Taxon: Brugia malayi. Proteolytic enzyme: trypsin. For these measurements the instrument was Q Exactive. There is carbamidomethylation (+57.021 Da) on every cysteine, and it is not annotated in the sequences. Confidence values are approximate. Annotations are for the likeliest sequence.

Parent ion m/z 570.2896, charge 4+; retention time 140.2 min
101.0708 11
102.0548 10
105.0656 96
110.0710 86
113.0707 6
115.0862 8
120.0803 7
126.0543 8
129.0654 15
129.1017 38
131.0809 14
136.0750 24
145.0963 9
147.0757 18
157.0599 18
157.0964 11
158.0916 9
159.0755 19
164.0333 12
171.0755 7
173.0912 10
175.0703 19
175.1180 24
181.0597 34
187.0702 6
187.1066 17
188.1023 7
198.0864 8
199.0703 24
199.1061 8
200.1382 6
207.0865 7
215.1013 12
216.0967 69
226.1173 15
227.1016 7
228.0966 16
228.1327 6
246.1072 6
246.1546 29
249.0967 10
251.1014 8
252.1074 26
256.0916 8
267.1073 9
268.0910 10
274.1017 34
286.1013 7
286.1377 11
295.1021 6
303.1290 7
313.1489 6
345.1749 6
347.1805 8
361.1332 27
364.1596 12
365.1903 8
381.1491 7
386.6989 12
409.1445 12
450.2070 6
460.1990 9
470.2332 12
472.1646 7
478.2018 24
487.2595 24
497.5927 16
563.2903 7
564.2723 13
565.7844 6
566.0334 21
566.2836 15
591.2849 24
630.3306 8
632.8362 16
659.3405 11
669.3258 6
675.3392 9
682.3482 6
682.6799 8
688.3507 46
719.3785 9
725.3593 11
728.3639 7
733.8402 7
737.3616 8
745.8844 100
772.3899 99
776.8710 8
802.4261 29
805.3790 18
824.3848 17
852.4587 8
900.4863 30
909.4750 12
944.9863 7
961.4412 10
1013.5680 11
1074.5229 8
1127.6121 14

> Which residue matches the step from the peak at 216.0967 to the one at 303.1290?
That is a gap of 87.0323, so it matches serine (S) (residue mass 87.0320).

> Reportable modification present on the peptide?
The answer is no.

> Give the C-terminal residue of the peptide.
Arginine (R).

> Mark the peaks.
175.1180,y1
487.2595,y4
675.3392,y6
772.3899,y7
386.6989,y7++
900.4863,y8
1013.5680,y9
1127.6121,y10
632.8362,y11++
745.8844,y13++
497.5927,y13+++
802.4261,y14++
909.4750,y16++
630.3306,y17+++
659.3405,y18+++
688.3507,y19+++
216.0967,b2
303.1290,b3
158.0916,y1-NH3
470.2332,y4-NH3
198.0864,b2-H2O
199.0703,b2-NH3
286.1013,b3-NH3
188.1023,a2
565.7844,parent-H2O++++
566.0334,parent-NH3++++
131.0809,int(SA-CO)
147.0757,int(SS-CO)
157.0599,int(SS-H2O)
159.0755,int(SA)
175.0703,int(SS)
187.0702,int(AD)
187.1066,int(DV-CO)
199.1061,int(TP)
200.1382,int(NI-CO)
215.1013,int(DV)
226.1173,int(PQ)
227.1016,int(PE)
228.0966,int(SSA-H2O)
228.1327,int(NI)
246.1072,int(SSA)
249.0967,int(EH-H2O)
252.1074,int(HN)
256.0916,int(SAD-H2O)
267.1073,int(EH)
274.1017,int(SAD)
286.1377,int(ADV)
313.1489,int(PQS)
361.1332,int(SSAD)
364.1596,int(PEH)
365.1903,int(HNI)
381.1491,int(EHN)
478.2018,int(PEHN)
591.2849,int(PEHNI)
719.3785,int(PEHNIK)
101.0708,imm. Q
102.0548,imm. E
110.0710,imm. H
566.2836,parent-NH3++++ M+1

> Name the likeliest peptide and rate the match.
1. SQSSADVLPEHNIKPSTPQSR | 99%

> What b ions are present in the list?
b2 and b3.

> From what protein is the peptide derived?
non-specific serine/threonine protein kinase (bma-unc-22, A0A0K0JSP5), residues 6432 to 6452.

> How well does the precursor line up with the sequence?
A theoretical m/z of 570.2910 puts the error at -2.5 ppm.